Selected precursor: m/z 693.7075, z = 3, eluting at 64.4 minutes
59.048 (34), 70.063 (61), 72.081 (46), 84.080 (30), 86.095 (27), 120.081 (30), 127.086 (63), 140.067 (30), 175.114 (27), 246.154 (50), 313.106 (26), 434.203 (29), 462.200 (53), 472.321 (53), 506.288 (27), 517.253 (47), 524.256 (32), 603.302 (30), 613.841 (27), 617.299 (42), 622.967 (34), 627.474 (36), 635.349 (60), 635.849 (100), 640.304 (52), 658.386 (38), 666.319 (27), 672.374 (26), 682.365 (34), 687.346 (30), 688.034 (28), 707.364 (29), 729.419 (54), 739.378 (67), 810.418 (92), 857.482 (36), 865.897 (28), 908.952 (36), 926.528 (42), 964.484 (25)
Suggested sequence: HLEM[Oxidation]IVAPGSK[Carbamyl]QAGEILAR
Estimated probability: 0.90
Runners-up: n/a
Molecular formula: C89H151N27O28S | Theoretical neutral mass: 2078.0943 Da | Precursor error: +3.1 ppm | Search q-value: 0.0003 | Source protein: Aconitate hydratase (citB, I3R681) | Residues the ladder does not order: H1-I5, P8-G9, S10-K11, G14-E15, A18-R19
What each peak is:
m/z 70.063: imm. P
m/z 72.081: imm. V
m/z 86.095: imm. L/I
m/z 246.154: y(2)
m/z 472.321: y(4)
m/z 506.288: y(9)-NH3++
m/z 517.253: b(10)-H2O++
m/z 603.302: b(11)-NH3++
m/z 635.349: y(12)++
m/z 640.304: b(5)
m/z 658.386: y(6)
m/z 672.374: p-CH4SO+++
m/z 688.034: p-NH3+++
m/z 729.419: y(7)
m/z 739.378: b(6)
m/z 810.418: b(7)
m/z 857.482: y(8)
m/z 908.952: b(17)-NH3++
m/z 964.484: b(9)

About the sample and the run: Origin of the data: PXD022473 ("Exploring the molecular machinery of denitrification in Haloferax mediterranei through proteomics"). The biological material was derived from Haloferax mediterranei ATCC 33500. The sample: strain: R-4 (ATCC 33500); material: membrane fraction (detergent micelles); genotype: wild type; treatment: anaerobic with 50 mM nitrate (denitrifying); time: 6 days anaerobic incubation; medium: 20% salt water with 0.5% yeast extract; extract: Triton X-100 solubilised membrane proteins; method: reversed-phase peptide LC, positive ESI QTOF, Auto MS/MS. The peptides result from digestion with trypsin. Fragmentation method: CID.